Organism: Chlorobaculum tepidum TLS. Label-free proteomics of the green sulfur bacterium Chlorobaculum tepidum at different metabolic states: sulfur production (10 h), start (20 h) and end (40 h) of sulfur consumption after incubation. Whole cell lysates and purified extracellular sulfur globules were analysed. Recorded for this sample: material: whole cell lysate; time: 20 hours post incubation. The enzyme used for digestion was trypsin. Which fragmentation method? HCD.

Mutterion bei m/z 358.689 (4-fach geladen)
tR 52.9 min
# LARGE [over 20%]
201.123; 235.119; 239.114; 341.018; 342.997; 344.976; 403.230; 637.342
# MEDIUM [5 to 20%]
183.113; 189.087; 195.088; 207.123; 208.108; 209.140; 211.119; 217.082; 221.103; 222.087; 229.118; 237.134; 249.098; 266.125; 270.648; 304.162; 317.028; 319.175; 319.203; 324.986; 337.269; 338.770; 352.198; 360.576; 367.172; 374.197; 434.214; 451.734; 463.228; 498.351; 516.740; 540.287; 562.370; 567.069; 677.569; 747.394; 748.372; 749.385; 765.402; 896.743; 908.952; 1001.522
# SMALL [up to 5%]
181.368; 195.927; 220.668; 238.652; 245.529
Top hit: VTDLTHQPHVER
Certainty: 99%
Also possible: none in contention
Modifications: none | Bond coverage: 7 of 11 | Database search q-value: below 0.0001 | Precursor neutral mass: 1430.727 Da
Ion assignments: b2-H2O = 183.11; b2 = 201.12; y4 2+ = 270.65; y2 = 304.16; y5 2+ = 319.18; int LTH = 352.20; int THQ = 367.17; y6-H2O 2+ = 374.20; y3 = 403.23; y7 2+ = 451.73; int PHVE = 463.23; y4 = 540.29; y5 = 637.34; y6-H2O = 747.39; y6-NH3 = 748.37; y6 = 765.40